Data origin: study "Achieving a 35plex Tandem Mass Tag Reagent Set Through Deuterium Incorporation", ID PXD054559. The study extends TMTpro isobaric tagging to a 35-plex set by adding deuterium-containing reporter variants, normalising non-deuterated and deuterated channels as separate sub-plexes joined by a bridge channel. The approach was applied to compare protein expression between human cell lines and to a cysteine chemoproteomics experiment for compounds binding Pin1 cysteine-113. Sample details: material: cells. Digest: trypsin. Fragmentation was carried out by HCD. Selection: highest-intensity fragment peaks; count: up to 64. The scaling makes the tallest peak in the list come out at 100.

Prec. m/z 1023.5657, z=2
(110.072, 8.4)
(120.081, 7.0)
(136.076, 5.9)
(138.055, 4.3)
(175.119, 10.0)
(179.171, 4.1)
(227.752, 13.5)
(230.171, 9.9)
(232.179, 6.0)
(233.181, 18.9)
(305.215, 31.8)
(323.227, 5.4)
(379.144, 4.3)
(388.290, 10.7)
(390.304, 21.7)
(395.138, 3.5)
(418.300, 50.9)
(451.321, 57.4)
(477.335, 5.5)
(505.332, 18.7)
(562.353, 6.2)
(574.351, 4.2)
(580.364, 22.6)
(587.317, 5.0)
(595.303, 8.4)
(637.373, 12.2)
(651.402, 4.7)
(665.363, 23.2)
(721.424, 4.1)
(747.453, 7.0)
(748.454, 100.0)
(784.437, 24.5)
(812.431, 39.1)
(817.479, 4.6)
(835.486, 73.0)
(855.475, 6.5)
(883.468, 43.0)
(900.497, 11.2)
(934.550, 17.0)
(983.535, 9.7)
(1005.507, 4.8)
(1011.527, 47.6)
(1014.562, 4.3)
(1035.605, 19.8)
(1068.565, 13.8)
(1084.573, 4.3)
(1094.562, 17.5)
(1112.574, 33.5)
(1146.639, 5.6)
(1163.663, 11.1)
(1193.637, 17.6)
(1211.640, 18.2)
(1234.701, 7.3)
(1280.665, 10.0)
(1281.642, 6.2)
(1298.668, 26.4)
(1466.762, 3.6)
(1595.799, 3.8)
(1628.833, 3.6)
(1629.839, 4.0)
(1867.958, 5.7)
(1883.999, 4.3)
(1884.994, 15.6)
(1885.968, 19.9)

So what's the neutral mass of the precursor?
With 1.00728 as the proton mass, (m/z − 1.00728) × 2 = 2045.117 Da.

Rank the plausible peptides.
1) (tmtpro)-LSC(cam)FAQTVSPAEK(tmtpro), very strong, 99%

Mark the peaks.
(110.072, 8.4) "?"
(120.081, 7.0) "immonium F"
(136.076, 5.9) "?"
(138.055, 4.3) "?"
(175.119, 10.0) "?"
(179.171, 4.1) "?"
(227.752, 13.5) "?"
(230.171, 9.9) "?"
(232.179, 6.0) "?"
(233.181, 18.9) "?"
(305.215, 31.8) "tag ion"
(323.227, 5.4) "?"
(379.144, 4.3) "internal C(cam)FA"
(388.290, 10.7) "?"
(390.304, 21.7) "a1+"
(395.138, 3.5) "internal SC(cam)F"
(418.300, 50.9) "b1+"
(451.321, 57.4) "y1+"
(477.335, 5.5) "a2+"
(505.332, 18.7) "b2+"
(562.353, 6.2) "y2-H2O+"
(574.351, 4.2) "?"
(580.364, 22.6) "y2+"
(587.317, 5.0) "?"
(595.303, 8.4) "?"
(637.373, 12.2) "a3+"
(651.402, 4.7) "y3+"
(665.363, 23.2) "b3+"
(721.424, 4.1) "?"
(747.453, 7.0) "?"
(748.454, 100.0) "y4+"
(784.437, 24.5) "a4+"
(812.431, 39.1) "b4+"
(817.479, 4.6) "y5-H2O+"
(835.486, 73.0) "y5+"
(855.475, 6.5) "a5+"
(883.468, 43.0) "b5+"
(900.497, 11.2) "?"
(934.550, 17.0) "y6+"
(983.535, 9.7) "a6+"
(1005.507, 4.8) "?"
(1011.527, 47.6) "b6+"
(1014.562, 4.3) "parent-H2O++"
(1035.605, 19.8) "y7+"
(1068.565, 13.8) "?"
(1084.573, 4.3) "?"
(1094.562, 17.5) "b7-H2O+"
(1112.574, 33.5) "b7+"
(1146.639, 5.6) "y8-NH3+"
(1163.663, 11.1) "y8+"
(1193.637, 17.6) "b8-H2O+"
(1211.640, 18.2) "b8+"
(1234.701, 7.3) "y9+"
(1280.665, 10.0) "b9-H2O+"
(1281.642, 6.2) "b9-NH3+"
(1298.668, 26.4) "b9+"
(1466.762, 3.6) "b11+"
(1595.799, 3.8) "b12+"
(1628.833, 3.6) "y12+"
(1629.839, 4.0) "y12+ M+1"
(1867.958, 5.7) "?"
(1883.999, 4.3) "?"
(1884.994, 15.6) "?"
(1885.968, 19.9) "?"